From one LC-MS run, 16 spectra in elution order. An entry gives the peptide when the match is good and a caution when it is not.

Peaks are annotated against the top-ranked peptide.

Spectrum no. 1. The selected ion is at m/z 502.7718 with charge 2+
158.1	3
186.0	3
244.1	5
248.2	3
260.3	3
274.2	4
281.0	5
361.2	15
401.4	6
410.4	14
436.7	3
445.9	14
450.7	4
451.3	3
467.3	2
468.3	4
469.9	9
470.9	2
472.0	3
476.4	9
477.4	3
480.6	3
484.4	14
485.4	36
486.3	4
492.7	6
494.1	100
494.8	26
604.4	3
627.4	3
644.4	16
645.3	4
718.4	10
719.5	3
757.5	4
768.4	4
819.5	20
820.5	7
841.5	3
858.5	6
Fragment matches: y2 +TK at 248.2; y3 +L at 361.2; y4 +D at 476.4; y5 +K at 604.4; y6 +N at 718.4; y7 +T at 819.5; y7++ at 410.4; y8++ +A at 445.9; b2 +NA at 186.0; b6 at 644.4; b7 +L at 757.5; b8 +T at 858.5; b6-NH3 at 627.4; b8-NH3 at 841.5; a2 at 158.1; precursor-H2O++ at 494.1; y4 isotope at 477.4; b6 isotope at 645.3; y6 isotope at 719.5; y7 isotope at 820.5
Top candidate: NATNKDLTK
Match confidence: 99%
Lower-ranked matches: none
PTMs: none | Explained intensity: 62% | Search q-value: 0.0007

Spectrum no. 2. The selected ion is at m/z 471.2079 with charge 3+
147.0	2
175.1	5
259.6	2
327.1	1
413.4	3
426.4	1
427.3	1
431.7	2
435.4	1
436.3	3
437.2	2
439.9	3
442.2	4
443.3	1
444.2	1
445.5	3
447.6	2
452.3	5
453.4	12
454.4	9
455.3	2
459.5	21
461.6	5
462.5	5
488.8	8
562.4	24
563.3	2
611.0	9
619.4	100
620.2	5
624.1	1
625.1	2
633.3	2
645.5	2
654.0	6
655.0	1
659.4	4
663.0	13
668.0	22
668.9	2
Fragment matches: y8++ at 488.8; y9++ +F at 562.4; y10++ +N at 619.4; y10+++ at 413.4; y11++ +S at 663.0; b2 +SS at 175.1; b4 +NF at 436.3
Top candidate: SSNFNNDDNKEK
Match confidence: 99%
Lower-ranked matches: none
PTMs: none | Explained intensity: 52% | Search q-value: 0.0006

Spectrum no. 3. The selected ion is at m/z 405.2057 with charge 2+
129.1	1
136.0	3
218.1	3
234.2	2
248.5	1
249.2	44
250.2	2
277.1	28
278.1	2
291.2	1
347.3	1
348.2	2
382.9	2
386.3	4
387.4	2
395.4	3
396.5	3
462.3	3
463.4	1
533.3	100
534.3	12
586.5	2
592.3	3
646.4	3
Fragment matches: y2 +AK at 218.1; y4 +DE at 462.3; y5 +A at 533.3; y6 +I at 646.4; b2 +YI at 277.1; b3 +A at 348.2; b5 +DE at 592.3; y1-H2O at 129.1; a2 at 249.2; y5 isotope at 534.3
Top candidate: YIADEAK
Match confidence: 99%
Lower-ranked matches: none
PTMs: none | Explained intensity: 87% | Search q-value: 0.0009

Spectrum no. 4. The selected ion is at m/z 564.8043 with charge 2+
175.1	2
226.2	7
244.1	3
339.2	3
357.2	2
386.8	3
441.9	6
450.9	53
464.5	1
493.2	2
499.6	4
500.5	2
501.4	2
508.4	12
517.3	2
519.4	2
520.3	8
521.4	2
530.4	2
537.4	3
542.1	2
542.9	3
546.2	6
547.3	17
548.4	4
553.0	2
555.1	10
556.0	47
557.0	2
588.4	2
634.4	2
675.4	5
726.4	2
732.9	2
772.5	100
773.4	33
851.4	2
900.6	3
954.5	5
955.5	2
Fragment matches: y1 +R at 175.1; y4 +NID at 517.3; y5 +A at 588.4; y6 +S at 675.4; y7 +P at 772.5; y7++ at 386.8; y8 +K at 900.6; y8++ at 450.9; y9++ +D at 508.4; b3 +IDK at 357.2; b7 at 726.4; b9 +ID at 954.5; b3-H2O at 339.2; precursor-H2O++ at 556.0; y7 isotope at 773.4; b9 isotope at 955.5
Top candidate: IDKPSANIDR
Match confidence: 99%
Lower-ranked matches: none
PTMs: none | Explained intensity: 75% | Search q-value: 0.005

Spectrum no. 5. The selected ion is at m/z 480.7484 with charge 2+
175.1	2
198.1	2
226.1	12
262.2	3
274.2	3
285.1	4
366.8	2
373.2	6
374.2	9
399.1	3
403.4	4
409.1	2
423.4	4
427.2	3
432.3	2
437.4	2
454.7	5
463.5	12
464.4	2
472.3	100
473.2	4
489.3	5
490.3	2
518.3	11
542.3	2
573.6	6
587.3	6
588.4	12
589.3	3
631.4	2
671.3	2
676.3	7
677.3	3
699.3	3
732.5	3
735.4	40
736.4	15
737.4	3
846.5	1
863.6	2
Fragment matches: y3 +QAR at 374.2; y4 +D at 489.3; y5 +V at 588.4; y6 +F at 735.4; y7 +Q at 863.6; b2 +PQ at 226.1; b3 +F at 373.2; b5 +VD at 587.3; y4 isotope at 490.3; y5 isotope at 589.3; y6 isotope at 736.4
Top candidate: PQFVDQAR
Match confidence: 99%
Lower-ranked matches: none
PTMs: none | Explained intensity: 36% | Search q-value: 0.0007

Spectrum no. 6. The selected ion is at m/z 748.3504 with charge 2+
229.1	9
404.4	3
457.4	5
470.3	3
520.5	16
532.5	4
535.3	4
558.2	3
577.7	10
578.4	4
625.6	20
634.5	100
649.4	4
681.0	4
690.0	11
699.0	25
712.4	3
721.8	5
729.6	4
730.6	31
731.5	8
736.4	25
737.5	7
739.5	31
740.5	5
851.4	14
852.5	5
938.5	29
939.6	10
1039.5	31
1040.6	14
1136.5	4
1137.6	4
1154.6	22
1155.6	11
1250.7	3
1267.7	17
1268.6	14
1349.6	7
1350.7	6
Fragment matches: y3 +KEK at 404.4; y4 +M at 535.3; y5 +N at 649.4; y6 +S at 736.4; y7 +D at 851.4; y8 +S at 938.5; y9 +T at 1039.5; y9++ at 520.5; y10 +D at 1154.6; y10++ at 577.7; y11 +L at 1267.7; y11++ at 634.5; y12++ +E at 699.0; b2 +VE at 229.1; b4 +LD at 457.4; b5 +T at 558.2; b12 at 1349.6; y10-H2O at 1136.5; y10-NH3 at 1137.6; y11-NH3 at 1250.7; y12-H2O++ at 690.0; precursor-H2O++ at 739.5; y6 isotope at 737.5; y7 isotope at 852.5; y8 isotope at 939.6; y9 isotope at 1040.6; y10 isotope at 1155.6; y11 isotope at 1268.6; b12 isotope at 1350.7
Top candidate: VELDTSDSNMKEK
Match confidence: 99%
Lower-ranked matches: none
PTMs: none | Explained intensity: 83% | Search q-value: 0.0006

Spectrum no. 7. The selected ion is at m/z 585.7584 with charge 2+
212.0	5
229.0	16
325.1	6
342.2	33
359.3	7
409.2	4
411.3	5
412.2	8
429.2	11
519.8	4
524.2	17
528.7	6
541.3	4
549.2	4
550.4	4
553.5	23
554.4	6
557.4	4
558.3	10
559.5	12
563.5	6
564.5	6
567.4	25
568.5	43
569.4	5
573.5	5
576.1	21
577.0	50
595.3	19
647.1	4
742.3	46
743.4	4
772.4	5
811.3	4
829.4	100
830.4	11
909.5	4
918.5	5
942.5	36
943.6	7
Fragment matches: y3 +M[Oxidation]DK at 409.2; y4 +D at 524.2; y5 +A at 595.3; y6 +F at 742.3; y7 +S at 829.4; y8 +L at 942.5; y9++ +N at 528.7; b2 +NN at 229.0; b3 +L at 342.2; b4 +S at 429.2; b8 at 909.5; y7-H2O at 811.3; y9-H2O++ at 519.8; b2-NH3 at 212.0; b3-NH3 at 325.1; b4-H2O at 411.3; b4-NH3 at 412.2; b5-H2O at 558.3; precursor-H2O++ at 577.0; y6 isotope at 743.4; y7 isotope at 830.4; y8 isotope at 943.6
Top candidate: NNLSFADM[Oxidation]DK
Match confidence: 99%
Lower-ranked matches: none
PTMs: oxidation on M8 | Explained intensity: 69% | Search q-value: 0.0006

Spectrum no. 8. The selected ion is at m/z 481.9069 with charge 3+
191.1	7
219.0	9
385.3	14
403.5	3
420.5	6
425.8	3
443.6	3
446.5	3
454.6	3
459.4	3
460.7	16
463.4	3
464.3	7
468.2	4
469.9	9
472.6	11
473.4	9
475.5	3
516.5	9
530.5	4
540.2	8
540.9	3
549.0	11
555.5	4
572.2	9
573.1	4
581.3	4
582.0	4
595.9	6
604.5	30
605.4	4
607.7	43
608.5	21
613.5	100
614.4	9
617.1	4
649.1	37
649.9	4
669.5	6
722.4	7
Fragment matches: y3 +PIR at 385.3; y5 +GI at 555.5; y7++ +M[Oxidation]H at 420.5; y9++ +QE at 549.0; y10++ +E at 613.5; y11++ +A at 649.1; b2 +FA at 219.0; b9++ at 530.5; y10-H2O++ at 604.5; a2 at 191.1
Top candidate: FAEQEM[Oxidation]HGIPIR
Match confidence: 99%
Lower-ranked matches: none
PTMs: oxidation on M6 | Explained intensity: 50% | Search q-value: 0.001

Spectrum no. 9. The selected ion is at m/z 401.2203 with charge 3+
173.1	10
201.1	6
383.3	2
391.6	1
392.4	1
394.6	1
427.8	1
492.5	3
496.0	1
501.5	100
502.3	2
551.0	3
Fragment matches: y8++ at 501.5; y9++ +V at 551.0; b2 +TV at 201.1; y8-H2O++ at 492.5; a2 at 173.1
Top candidate: TVFDKYTSIK
Match confidence: 90%
Lower-ranked matches: none
PTMs: none | Explained intensity: 93% | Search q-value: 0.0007

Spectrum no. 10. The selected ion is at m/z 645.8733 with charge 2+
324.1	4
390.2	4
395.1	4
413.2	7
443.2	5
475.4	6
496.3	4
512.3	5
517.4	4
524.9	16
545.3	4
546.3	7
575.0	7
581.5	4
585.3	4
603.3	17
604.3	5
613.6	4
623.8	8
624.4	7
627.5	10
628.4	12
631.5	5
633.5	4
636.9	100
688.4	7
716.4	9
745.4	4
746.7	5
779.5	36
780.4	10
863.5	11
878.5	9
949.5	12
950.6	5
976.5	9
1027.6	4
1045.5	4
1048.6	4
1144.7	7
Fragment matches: y5 at 585.3; y7 +HG at 779.5; y7++ at 390.2; y8 +V at 878.5; y9 +A at 949.5; y9++ at 475.4; y10 +V at 1048.6; y10++ at 524.9; y11++ +L at 581.5; b4 at 413.2; b5 +V at 512.3; b10 at 1045.5; y6-H2O at 624.4; b3-H2O at 324.1; b4-H2O at 395.1; b6-H2O at 631.5; b7-H2O at 688.4; b10-H2O at 1027.6; precursor-H2O++ at 636.9; y7 isotope at 780.4; y9 isotope at 950.6
Top candidate: ELVAVHGPELVK
Match confidence: 99%
Lower-ranked matches: none
PTMs: none | Explained intensity: 65% | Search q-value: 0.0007

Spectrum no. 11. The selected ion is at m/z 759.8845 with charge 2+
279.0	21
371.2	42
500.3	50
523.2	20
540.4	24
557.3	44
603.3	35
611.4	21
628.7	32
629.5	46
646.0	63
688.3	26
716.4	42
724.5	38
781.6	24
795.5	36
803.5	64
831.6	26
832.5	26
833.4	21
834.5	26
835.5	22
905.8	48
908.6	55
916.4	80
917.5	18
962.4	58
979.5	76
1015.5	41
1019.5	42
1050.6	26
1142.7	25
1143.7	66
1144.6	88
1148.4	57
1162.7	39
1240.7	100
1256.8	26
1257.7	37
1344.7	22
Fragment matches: y3 +PVR at 371.2; y4 +E at 500.3; y5 +G at 557.3; y6 +M at 688.3; y7 +D at 803.5; y8 +L at 916.4; y9 +V at 1015.5; y10 +F at 1162.7; b6 at 603.3; b7 +L at 716.4; b9 +DM at 962.4; b10 +G at 1019.5; b11 +E at 1148.4; b13 +PV at 1344.7; y5-NH3 at 540.4; y8 isotope at 917.5
Top candidate: GGEIFVLDMGEPVR
Match confidence: 99%
Lower-ranked matches: none
PTMs: none | Explained intensity: 41% | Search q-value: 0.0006

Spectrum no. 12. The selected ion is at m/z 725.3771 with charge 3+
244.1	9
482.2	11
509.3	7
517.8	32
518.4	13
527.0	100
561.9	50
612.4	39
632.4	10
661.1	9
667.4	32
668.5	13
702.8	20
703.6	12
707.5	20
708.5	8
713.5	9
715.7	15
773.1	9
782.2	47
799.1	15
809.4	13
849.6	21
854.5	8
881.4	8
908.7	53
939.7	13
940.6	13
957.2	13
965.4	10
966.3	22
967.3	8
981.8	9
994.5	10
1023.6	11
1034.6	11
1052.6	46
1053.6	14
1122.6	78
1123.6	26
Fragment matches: y2 +PK at 244.1; y6 at 612.4; y8 +EL at 854.5; y10 +PT at 1052.6; y10++ at 527.0; b9 at 1122.6; b9++ at 561.9; b11++ +PT at 661.1; b13++ +EL at 782.2; b16++ +PGV at 908.7; b17++ +D at 966.3; y7-H2O at 707.5; b13-H2O++ at 773.1; b17-H2O++ at 957.2; b8 or y18++ at 1023.6; y10 isotope at 1053.6; b9 isotope at 1123.6
Top candidate: KIPM[Oxidation]FNFEVPTELPGVDPK
Match confidence: 90%
Lower-ranked matches: none
PTMs: oxidation on M4 | Explained intensity: 64% | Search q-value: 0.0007

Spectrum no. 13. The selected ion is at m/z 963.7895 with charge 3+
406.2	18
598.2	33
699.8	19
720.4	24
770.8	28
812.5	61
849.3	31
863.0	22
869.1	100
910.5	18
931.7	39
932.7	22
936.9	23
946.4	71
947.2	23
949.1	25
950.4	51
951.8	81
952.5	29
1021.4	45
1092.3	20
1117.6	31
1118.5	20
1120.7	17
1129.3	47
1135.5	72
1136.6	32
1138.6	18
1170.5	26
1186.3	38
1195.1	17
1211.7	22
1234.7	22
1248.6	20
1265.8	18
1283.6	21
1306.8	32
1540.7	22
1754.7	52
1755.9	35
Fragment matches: y4 at 406.2; y7 +NSI at 720.4; y8 +E at 849.3; y9 +T at 950.4; y10 +A at 1021.4; y11 +N at 1135.5; y12 +I at 1248.6; b11 at 1170.5; b12 +I at 1283.6; b13++ +D at 699.8; b15 +AA at 1540.7; b15++ at 770.8; b17 +TI at 1754.7; b23++ at 1186.3; b26++ +IGA at 1306.8; b6-NH3 at 598.2; b16-H2O++ at 812.5; b17-H2O++ at 869.1; y11 isotope at 1136.6; b17 isotope at 1755.9
Top candidate: QIGANMPDDEVIDAATINATENSIGAMK
Match confidence: 90%
Lower-ranked matches: none
PTMs: none | Explained intensity: 56% | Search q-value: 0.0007

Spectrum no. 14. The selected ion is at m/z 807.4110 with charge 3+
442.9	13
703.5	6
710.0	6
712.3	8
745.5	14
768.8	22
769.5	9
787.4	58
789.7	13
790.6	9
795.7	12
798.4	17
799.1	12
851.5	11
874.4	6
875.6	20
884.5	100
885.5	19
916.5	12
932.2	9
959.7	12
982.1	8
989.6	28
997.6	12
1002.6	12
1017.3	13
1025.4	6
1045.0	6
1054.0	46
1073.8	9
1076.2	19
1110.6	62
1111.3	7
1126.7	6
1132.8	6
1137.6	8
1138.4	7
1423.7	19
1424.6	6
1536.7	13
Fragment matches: y6 at 787.4; y7 +P at 884.5; y7++ at 442.9; y8 +I at 997.6; y9 +E at 1126.7; y17++ at 982.1; y18++ +S at 1025.4; y19++ +T at 1076.2; y20++ +I at 1132.8; b8 at 851.5; b14 at 1423.7; b14++ at 712.3; b15 +I at 1536.7; b15++ at 768.8; b19++ at 1017.3; b20++ +L at 1073.8; b21++ +Q at 1137.6; y7 isotope at 885.5; b14 isotope at 1424.6
Top candidate: GVITSDFMTAEAAEIPWNVLQK
Match confidence: 90%
Lower-ranked matches: none
PTMs: none | Explained intensity: 52% | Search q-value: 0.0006

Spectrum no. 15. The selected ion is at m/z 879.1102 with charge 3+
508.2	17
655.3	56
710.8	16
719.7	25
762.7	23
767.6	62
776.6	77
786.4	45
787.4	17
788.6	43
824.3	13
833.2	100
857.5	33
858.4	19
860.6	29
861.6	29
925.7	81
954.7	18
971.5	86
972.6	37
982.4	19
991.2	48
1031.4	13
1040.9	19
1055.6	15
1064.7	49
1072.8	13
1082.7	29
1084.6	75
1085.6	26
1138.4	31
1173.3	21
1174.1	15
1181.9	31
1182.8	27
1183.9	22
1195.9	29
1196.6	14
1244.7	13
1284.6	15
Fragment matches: y4 at 508.2; y5 +F at 655.3; y6 +M at 786.4; y7 +A at 857.5; y8 +N at 971.5; y9 +I at 1084.6; y11 +SL at 1284.6; b15++ at 776.6; b16++ +I at 833.2; b18++ +NA at 925.7; b19++ +M at 991.2; b20++ +F at 1064.7; b21++ +F at 1138.4; b22++ +D at 1195.9; b15-H2O++ at 767.6; b20-H2O++ at 1055.6; y6 isotope at 787.4; y7 isotope at 858.4; y8 isotope at 972.6; y9 isotope at 1085.6
Top candidate: IRPGEPLSVDSAESLINAMFFDAR
Match confidence: 99%
Lower-ranked matches: none
PTMs: none | Explained intensity: 68% | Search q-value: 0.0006

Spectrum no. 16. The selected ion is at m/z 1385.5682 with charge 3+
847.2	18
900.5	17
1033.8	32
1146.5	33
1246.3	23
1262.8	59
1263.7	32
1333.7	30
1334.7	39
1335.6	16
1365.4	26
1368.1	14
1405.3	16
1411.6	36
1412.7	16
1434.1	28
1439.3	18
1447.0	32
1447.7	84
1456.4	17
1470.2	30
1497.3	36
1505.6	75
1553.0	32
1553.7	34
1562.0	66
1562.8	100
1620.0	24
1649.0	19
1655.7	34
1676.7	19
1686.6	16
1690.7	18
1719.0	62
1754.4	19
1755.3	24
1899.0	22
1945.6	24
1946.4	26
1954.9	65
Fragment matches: y10 at 1033.8; y11 +I at 1146.5; b11 at 1262.8; b12 +A at 1333.7; b25++ at 1434.1; b27++ +AA at 1505.6; b28++ +I at 1562.0; b31++ +DAQ at 1719.0; b32++ +A at 1754.4; y9-H2O at 900.5; b28-H2O++ at 1553.0; b36-H2O++ at 1945.6; b15++ or y8 at 847.2; b11 isotope at 1263.7
Top candidate: QKFDEESGELVADEDEFSDGFDDFDAAIDAQADDGIND
Match confidence: 60%
Lower-ranked matches: none

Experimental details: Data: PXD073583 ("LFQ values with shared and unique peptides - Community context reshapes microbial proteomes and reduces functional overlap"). Synthetic consortia of gut-derived bacteria were grown as single cultures, pairwise cultures and four-member communities in YCFA medium with wheat straw fiber or fructose as the carbon source. Proteomes of cell pellets and supernatants were profiled to test how community partners, versus carbon source, shape each species' protein abundance and functional overlap. Cell pellets sonicated, proteins separated by SDS-PAGE with in-gel digestion, or S-Trap plus basic pH reversed-phase fractionation for pairwise pellets; supernatants enriched with StrataClean beads then gel. C18 nanoLC, CID data-dependent MS/MS on LTQ Orbitrap, Velos Pro or Elite. Experimental condition: medium: YCFA medium. The digest was prepared with trypsin. Fragmented by CID. Low-resolution MS/MS; allow 0.5 m/z on fragment masses.